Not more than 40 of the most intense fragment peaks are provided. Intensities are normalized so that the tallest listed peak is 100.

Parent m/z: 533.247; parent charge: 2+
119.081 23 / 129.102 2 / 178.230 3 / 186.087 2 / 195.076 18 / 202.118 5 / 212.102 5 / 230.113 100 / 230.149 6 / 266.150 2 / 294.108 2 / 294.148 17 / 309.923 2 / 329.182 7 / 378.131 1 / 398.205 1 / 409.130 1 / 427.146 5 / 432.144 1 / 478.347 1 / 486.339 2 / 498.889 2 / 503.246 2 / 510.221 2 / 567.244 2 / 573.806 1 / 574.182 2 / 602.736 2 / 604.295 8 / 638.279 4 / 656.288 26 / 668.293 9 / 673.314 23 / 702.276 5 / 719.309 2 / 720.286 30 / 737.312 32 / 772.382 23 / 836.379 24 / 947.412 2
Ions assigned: 737.312 y6, 836.379 y7, 230.113 b2, 329.182 b3, 720.286 b6, 129.102 y1-H2O, 673.314 y6-CH4SO, 772.382 y7-CH4SO, 212.102 b2-H2O, 656.288 b6-CH4SO, 702.276 b6-H2O, 202.118 a2
Candidate sequences:
- QTVEDM(+15.99)QAK, probability 85%
- something unlisted, probability 15%
Monoisotopic mass: 1064.4808 Da
From protein: TBC1 domain family member 31 (TBC1D31, Q96DN5)
Residues: 707-715
Taxon: Homo sapiens
Neutral mass: 1064.479 Da

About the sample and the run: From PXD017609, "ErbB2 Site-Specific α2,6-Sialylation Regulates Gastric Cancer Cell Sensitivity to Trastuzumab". Sample source (organism): Homo sapiens. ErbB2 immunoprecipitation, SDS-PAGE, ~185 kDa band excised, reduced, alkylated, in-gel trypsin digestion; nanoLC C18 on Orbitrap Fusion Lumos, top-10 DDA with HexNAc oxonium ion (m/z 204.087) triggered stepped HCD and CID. Sample conditions: material: ErbB2 immunoprecipitate, gel band. Digestion: trypsin. The experiment used HCD for fragmentation.